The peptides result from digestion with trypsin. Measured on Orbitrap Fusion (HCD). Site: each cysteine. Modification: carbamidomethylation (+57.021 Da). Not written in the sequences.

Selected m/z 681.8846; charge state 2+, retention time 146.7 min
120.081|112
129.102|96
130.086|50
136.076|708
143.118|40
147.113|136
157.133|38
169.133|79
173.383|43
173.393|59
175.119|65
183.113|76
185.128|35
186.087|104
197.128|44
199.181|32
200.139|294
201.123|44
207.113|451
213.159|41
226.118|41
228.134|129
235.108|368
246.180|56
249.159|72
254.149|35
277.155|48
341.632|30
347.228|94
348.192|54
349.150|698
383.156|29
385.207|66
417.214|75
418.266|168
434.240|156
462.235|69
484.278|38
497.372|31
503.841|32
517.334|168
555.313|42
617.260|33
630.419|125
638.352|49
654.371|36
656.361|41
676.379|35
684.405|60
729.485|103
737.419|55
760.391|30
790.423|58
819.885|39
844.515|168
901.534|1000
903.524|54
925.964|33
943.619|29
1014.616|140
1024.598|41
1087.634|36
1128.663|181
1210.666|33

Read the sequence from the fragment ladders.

Converting the precursor at m/z 681.8846 (2+) to neutral mass gives 1361.755 Da.

With water plus a proton (19.018) as the starting point, the y ladder from the C-terminus reads:
y1 147.113: +128.095 = K
y2 246.180: +99.067 = V
y3 347.228: +101.048 = T
y4 418.266: +71.038 = A
y5 517.334: +99.068 = V
y6 630.419: +113.085 = L/I
y7 729.485: +99.066 = V
y8 844.515: +115.030 = D
y9 901.534: +57.019 = G
y10 1014.616: +113.082 = L/I
y11 1128.663: +114.047 = N
Delta mass, final y ion to intact peptide (MH+): 234.10 = a gap that fits A + Y, or F + S, or H + P (order open)

b series, read from the N-terminus, starting from a proton (1.007):
b2 235.108: +234.101 = a gap that fits A + Y, or F + S, or H + P (order open)
b3 349.150: +114.042 = N
b4 462.235: +113.085 = L/I

From these steps alone: <gap 234.101>NLGDVLVATVK. Each L may be isoleucine.

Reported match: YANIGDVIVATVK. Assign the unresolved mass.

Gap 234.101 -> YA (234.100)
Its calculated mass is 1361.755 Da, and the precursor gives 1361.755.

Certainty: 99%
What each peak is:
mz,ion
129.102,y_1-H2O
130.086,y_1-NH3
136.076,Imm-Y
147.113,y_1
183.113,internal TV-H2O
186.087,internal AN
200.139,internal NI-CO
201.123,internal TV
207.113,a_2
213.159,internal VI
228.134,internal NI
235.108,b_2
246.180,y_2
347.228,y_3
349.150,b_3
385.207,internal IGDV
418.266,y_4
434.240,a_4
462.235,b_4
517.334,y_5
617.260,b_6-NH3
630.419,y_6
729.485,y_7
844.515,y_8
901.534,y_9
1014.616,y_10
1128.663,y_11